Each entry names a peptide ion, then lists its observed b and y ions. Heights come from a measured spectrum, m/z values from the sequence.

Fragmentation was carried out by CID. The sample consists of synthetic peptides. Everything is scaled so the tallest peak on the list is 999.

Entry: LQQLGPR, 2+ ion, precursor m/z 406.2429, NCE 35
570.336 / 999 [y5], 242.150 / 450 [b2], 329.193 / 360 [y3], 442.277 / 240 [y4], 370.208 / 150 [b3], 483.293 / 150 [b4], 349.701 / 90 [y6^2], 272.172 / 80 [y2], 175.119 / 60 [y1], 540.314 / 30 [b5]
698.394 / 30 [y6], 285.672 / 10 [y5^2]

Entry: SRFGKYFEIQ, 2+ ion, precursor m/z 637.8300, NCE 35
564.795 / 999 [b9^2], 1015.500 / 329 [b8], 576.325 / 303 [b5], 1128.584 / 278 [b9], 508.253 / 253 [b8^2], 886.457 / 228 [b7], 739.389 / 190 [b6], 443.732 / 177 [b7^2], 536.271 / 164 [y4], 594.314 / 152 [y9^2]
260.160 / 114 [y2], 244.140 / 89 [b2], 391.209 / 76 [b3], 448.230 / 76 [b4], 370.198 / 63 [b6^2], 699.335 / 63 [y5], 1031.520 / 51 [y8], 884.451 / 38 [y7], 389.203 / 25 [y3], 414.219 / 25 [y6^2]
442.729 / 25 [y7^2], 516.263 / 25 [y8^2], 827.430 / 25 [y6], 288.666 / 13 [b5^2]

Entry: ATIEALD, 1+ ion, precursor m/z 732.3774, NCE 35
599.340 / 999 [b6], 486.256 / 355 [b5], 415.219 / 79 [b4], 447.209 / 66 [y4], 560.293 / 53 [y5]

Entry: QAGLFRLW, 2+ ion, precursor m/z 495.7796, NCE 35
621.351 / 999 [y4], 474.282 / 437 [y3], 205.097 / 312 [y1], 791.456 / 187 [y6], 318.181 / 125 [y2], 370.208 / 125 [b4], 393.735 / 125 [b7^2], 396.232 / 125 [y6^2], 786.462 / 125 [b7], 200.103 / 62 [b2]

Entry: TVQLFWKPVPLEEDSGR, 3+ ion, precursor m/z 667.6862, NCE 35
452.258 / 999 [b7^2], 706.862 / 669 [y12^2], 780.396 / 539 [y13^2], 902.421 / 480 [y8], 900.968 / 470 [y15^2], 836.938 / 380 [y14^2], 1099.630 / 330 [b9], 613.822 / 300 [y11^2], 775.414 / 210 [b6], 589.334 / 180 [b5]
903.509 / 160 [b7], 692.285 / 150 [y6], 549.775 / 140 [y10^2], 329.182 / 120 [b3], 442.266 / 100 [b4], 563.242 / 100 [y5], 719.908 / 80 [b12^2], 655.387 / 70 [b11^2], 434.199 / 50 [y4], 805.369 / 50 [y7]
201.123 / 30 [b2], 319.172 / 30 [y3], 784.430 / 30 [b13^2], 1098.543 / 30 [y10], 500.784 / 20 [b8^2], 501.249 / 20 [y9^2], 598.845 / 20 [b10^2], 841.943 / 20 [b14^2], 885.459 / 20 [b15^2], 346.646 / 10 [y6^2]

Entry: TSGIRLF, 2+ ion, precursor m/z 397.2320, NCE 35
605.377 / 999 [y5], 189.087 / 340 [b2], 435.271 / 110 [y3], 628.378 / 90 [b6], 166.086 / 70 [y1], 346.708 / 70 [y6^2], 359.193 / 60 [b4], 692.409 / 60 [y6], 548.355 / 40 [y4], 303.192 / 30 [y5^2]
515.294 / 30 [b5], 279.170 / 20 [y2], 314.692 / 20 [b6^2], 246.108 / 10 [b3]

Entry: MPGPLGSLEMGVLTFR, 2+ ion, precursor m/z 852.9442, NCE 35
787.424 / 999 [y15^2], 738.898 / 509 [y14^2], 1209.630 / 430 [y11], 952.492 / 320 [y8], 710.387 / 300 [y13^2], 823.449 / 290 [y7], 692.409 / 280 [y6], 1152.608 / 240 [y10], 1065.576 / 210 [y9], 536.319 / 190 [y4]
1476.788 / 140 [y14], 423.235 / 120 [y3], 1419.766 / 80 [y13], 635.388 / 70 [y5], 1169.569 / 70 [b12], 496.259 / 60 [b5], 882.439 / 60 [b9], 753.396 / 50 [b8], 1282.653 / 50 [b13], 1322.714 / 50 [y12]
322.187 / 40 [y2], 476.750 / 40 [y8^2], 553.280 / 40 [b6], 1013.479 / 40 [b10], 286.122 / 20 [b3], 605.318 / 20 [y11^2], 640.312 / 20 [b7], 661.860 / 20 [y12^2], 1070.501 / 20 [b11], 1383.701 / 20 [b14]
1530.770 / 10 [b15], 1573.841 / 10 [y15]

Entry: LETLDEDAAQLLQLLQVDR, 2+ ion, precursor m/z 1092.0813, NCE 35
871.500 / 999 [y7], 984.584 / 719 [y8], 743.441 / 649 [y6], 517.273 / 619 [y4], 1225.726 / 519 [y10], 630.357 / 509 [y5], 1296.763 / 420 [y11], 1199.579 / 340 [b11], 1312.663 / 280 [b12], 1553.806 / 280 [b14]
1666.890 / 280 [b15], 1097.668 / 250 [y9], 958.436 / 240 [b9], 1440.722 / 230 [b13], 389.214 / 200 [y3], 1482.828 / 200 [y13], 1367.801 / 190 [y12], 1611.870 / 120 [y14], 1794.948 / 120 [b16], 816.362 / 100 [b7]
887.399 / 90 [b8], 1894.017 / 90 [b17], 971.018 / 70 [y17^2], 572.293 / 50 [b5], 1035.539 / 50 [y18^2], 920.494 / 40 [y16^2], 1726.897 / 40 [y15], 549.338 / 30 [y9^2], 701.335 / 30 [b6], 457.266 / 20 [b4]
648.885 / 20 [y11^2], 684.404 / 20 [y12^2], 806.439 / 20 [y14^2], 1941.029 / 20 [y17]

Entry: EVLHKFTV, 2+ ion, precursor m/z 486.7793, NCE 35
372.724 / 999 [y6^2], 428.240 / 666 [b7^2], 631.356 / 666 [y5], 744.440 / 555 [y6], 316.182 / 333 [y5^2], 494.297 / 333 [y4], 219.134 / 222 [y2], 229.118 / 222 [b2], 479.261 / 222 [b4], 422.258 / 111 [y7^2]
754.425 / 111 [b6]

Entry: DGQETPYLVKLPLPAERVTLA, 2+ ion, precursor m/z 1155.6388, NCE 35
1066.625 / 999 [y10], 1098.125 / 699 [y20^2], 1179.710 / 350 [y11], 1307.805 / 320 [y12], 1244.652 / 250 [b11], 856.489 / 200 [y8], 1406.873 / 190 [y13], 941.064 / 140 [y17^2], 1780.073 / 140 [y16], 890.540 / 130 [y16^2]
1003.473 / 100 [b9], 1111.115 / 100 [b20^2], 1454.789 / 60 [b13], 1519.957 / 60 [y14], 904.405 / 50 [b8], 1004.049 / 50 [b18^2], 559.356 / 40 [y5], 1005.585 / 40 [y18^2], 1054.573 / 40 [b19^2], 954.515 / 30 [b17^2]
969.573 / 30 [y9], 1069.615 / 30 [y19^2], 531.205 / 20 [b5], 791.321 / 20 [b7], 1131.568 / 20 [b10], 1683.020 / 20 [y15], 688.399 / 10 [y6], 703.940 / 10 [y13^2], 876.464 / 10 [b16^2], 1751.921 / 10 [b16]
1881.121 / 10 [y17]

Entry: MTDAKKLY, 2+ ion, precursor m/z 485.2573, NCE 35
394.720 / 999 [b7^2], 737.419 / 522 [y6], 369.213 / 477 [y6^2], 419.737 / 454 [y7^2], 182.081 / 409 [y1], 788.433 / 318 [b7], 838.467 / 227 [y7], 622.392 / 182 [y5], 233.095 / 159 [b2], 675.349 / 159 [b6]
419.159 / 136 [b4], 423.260 / 136 [y3], 295.165 / 114 [y2], 348.122 / 114 [b3], 551.355 / 114 [y4], 311.700 / 91 [y5^2], 338.178 / 91 [b6^2], 547.254 / 23 [b5]

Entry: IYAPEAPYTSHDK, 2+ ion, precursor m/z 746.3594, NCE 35
572.767 / 999 [y10^2], 608.286 / 969 [y11^2], 1144.527 / 689 [y10], 847.394 / 350 [y7], 348.192 / 150 [b3], 918.432 / 140 [y8], 277.155 / 130 [b2], 1215.564 / 130 [y11], 689.817 / 120 [y12^2], 645.324 / 110 [b6]
574.287 / 60 [b5], 1047.474 / 50 [y9], 486.231 / 30 [y4], 587.278 / 30 [y5], 399.199 / 20 [y3], 615.793 / 20 [b11^2], 1230.579 / 20 [b11], 262.140 / 10 [y2], 445.245 / 10 [b4], 459.719 / 10 [y8^2]
524.241 / 10 [y9^2], 673.307 / 10 [b12^2], 905.440 / 10 [b8], 1006.488 / 10 [b9], 1345.606 / 10 [b12]

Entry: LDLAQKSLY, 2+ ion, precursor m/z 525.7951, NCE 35
869.509 / 999 [b8], 709.388 / 659 [y6], 822.472 / 539 [y7], 182.081 / 519 [y1], 638.351 / 519 [y5], 411.740 / 410 [y7^2], 510.292 / 340 [y4], 756.425 / 290 [b7], 229.118 / 280 [b2], 413.239 / 280 [b4]
342.202 / 230 [b3], 435.258 / 200 [b8^2], 295.165 / 190 [y2], 541.298 / 130 [b5], 937.499 / 100 [y8], 669.393 / 80 [b6], 469.253 / 50 [y8^2], 378.716 / 40 [b7^2], 382.197 / 40 [y3]

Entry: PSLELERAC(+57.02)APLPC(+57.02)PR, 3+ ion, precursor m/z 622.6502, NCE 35
841.429 / 999 [y14^2], 739.392 / 687 [y6], 884.945 / 687 [y15^2], 529.255 / 603 [y4], 564.279 / 500 [b10^2], 784.887 / 500 [y13^2], 720.366 / 448 [y12^2], 663.824 / 375 [y11^2], 669.345 / 239 [b6], 1127.551 / 177 [b10]
528.761 / 156 [b9^2], 370.200 / 135 [y6^2], 810.429 / 114 [y7], 427.219 / 104 [b4], 599.303 / 104 [y10^2], 448.745 / 83 [b8^2], 540.303 / 62 [b5], 970.460 / 62 [y8], 265.131 / 52 [y4^2], 896.484 / 52 [b8]
413.227 / 42 [b7^2], 642.339 / 42 [y5], 185.092 / 31 [b2], 298.176 / 31 [b3], 405.718 / 31 [y7^2], 485.733 / 31 [y8^2], 1337.688 / 31 [b12], 272.172 / 21 [y2], 432.202 / 21 [y3], 521.252 / 21 [y9^2]
717.874 / 21 [b13^2], 825.446 / 21 [b7], 846.416 / 21 [b15^2], 1041.497 / 21 [y9], 1056.514 / 21 [b9]